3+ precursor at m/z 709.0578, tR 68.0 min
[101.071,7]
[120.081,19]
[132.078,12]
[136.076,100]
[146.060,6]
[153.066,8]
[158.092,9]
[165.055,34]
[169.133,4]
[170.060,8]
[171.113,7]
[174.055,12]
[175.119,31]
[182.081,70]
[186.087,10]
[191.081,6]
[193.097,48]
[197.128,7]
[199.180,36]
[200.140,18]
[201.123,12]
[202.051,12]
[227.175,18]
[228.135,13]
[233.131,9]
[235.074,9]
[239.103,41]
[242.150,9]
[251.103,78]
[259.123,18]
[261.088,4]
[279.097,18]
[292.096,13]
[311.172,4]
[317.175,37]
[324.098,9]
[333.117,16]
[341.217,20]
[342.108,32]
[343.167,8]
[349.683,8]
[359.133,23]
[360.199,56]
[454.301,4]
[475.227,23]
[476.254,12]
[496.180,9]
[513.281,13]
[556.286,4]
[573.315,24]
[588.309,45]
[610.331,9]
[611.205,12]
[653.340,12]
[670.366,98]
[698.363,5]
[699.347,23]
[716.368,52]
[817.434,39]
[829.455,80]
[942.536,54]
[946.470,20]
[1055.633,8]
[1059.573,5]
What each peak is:
m/z 175.12: y1 +R
m/z 360.20: y3 +NA
m/z 475.23: y4 +D
m/z 588.31: y5 +I
m/z 716.37: y6 +Q
m/z 829.46: y7 +L
m/z 942.54: y8 +L
m/z 1055.63: y9 +I
m/z 227.18: b2 +IL
m/z 341.22: b3 +N
m/z 454.30: b4 +L
m/z 158.09: y1-NH3
m/z 343.17: y3-NH3
m/z 698.36: y6-H2O
m/z 699.35: y6-NH3
m/z 349.68: y6-H2O^2
m/z 199.18: a2
m/z 101.07: immonium Q
Proposed sequence: ILNLTTDNANILLQIDNAR
Conf.: 99%
PTMs: none
Chemical formula: C91H157N27O31
Mass error: -1.1 ppm
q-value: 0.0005
Species: Homo sapiens
Observed mass: 2124.152 Da
Residues whose order the peaks leave open: T5-N10, N17-A18

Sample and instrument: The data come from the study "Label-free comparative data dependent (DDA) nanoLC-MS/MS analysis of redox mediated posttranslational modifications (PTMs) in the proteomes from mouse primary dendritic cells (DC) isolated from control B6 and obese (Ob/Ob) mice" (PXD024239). The sample was prepared from Mus musculus. Peptides were generated by digestion with trypsin. Tandem mass spectra were obtained on Q Exactive HF.